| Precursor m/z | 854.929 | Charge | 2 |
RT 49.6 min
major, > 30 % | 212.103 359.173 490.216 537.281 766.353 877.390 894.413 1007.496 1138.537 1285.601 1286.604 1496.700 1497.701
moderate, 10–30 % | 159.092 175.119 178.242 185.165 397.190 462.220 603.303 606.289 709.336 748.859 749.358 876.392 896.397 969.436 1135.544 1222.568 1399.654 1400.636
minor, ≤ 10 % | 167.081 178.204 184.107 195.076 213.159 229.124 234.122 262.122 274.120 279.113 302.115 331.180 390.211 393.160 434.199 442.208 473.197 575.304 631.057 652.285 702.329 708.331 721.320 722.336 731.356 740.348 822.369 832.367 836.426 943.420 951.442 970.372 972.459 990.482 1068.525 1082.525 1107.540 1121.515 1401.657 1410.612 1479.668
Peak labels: {"y1": 175.119, "PN-CO internal": 184.107, "a2": 185.165, "PN internal": 212.103, "b2": 213.159, "NF internal": 262.122, "PNF internal": 359.173, "y3": 390.211, "NFM internal": 393.160, "PNFM internal": 490.216, "y4": 537.281, "PNFMI internal": 603.303, "y6": 709.336, "PNFMIQ internal": 731.356, "y13-NH3^2": 740.348, "y13^2": 748.859, "y7": 766.353, "y8-H2O": 876.392, "y8-NH3": 877.390, "y8": 894.413, "y9-NH3": 990.482, "y9": 1007.496, "y10-NH3": 1121.515, "y10": 1138.537, "y11": 1285.601, "y11 M+1": 1286.604, "y12": 1399.654, "y13-NH3": 1479.668, "y13": 1496.700, "y13 M+1": 1497.701}
Peptide matches:
* VIPNFMIQGGDFTNR 99%
Mods: none
Calculated mass: 1707.8403 Da
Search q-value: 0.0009
Protein: Uncharacterized protein (I4F81_004233, A0ACC3BUU5)
Precursor neutral mass: 1707.843 Da
Order taken from the database: V1-I2, G10-D11, T13-N14

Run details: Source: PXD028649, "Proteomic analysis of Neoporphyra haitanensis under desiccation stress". The sample under study is from Pyropia haitanensis. Sample conditions: material: thalli; treatment: hydrated (control). Proteins were proteolysed with trypsin. Recorded with HCD fragmentation (instrument: Orbitrap Fusion Lumos).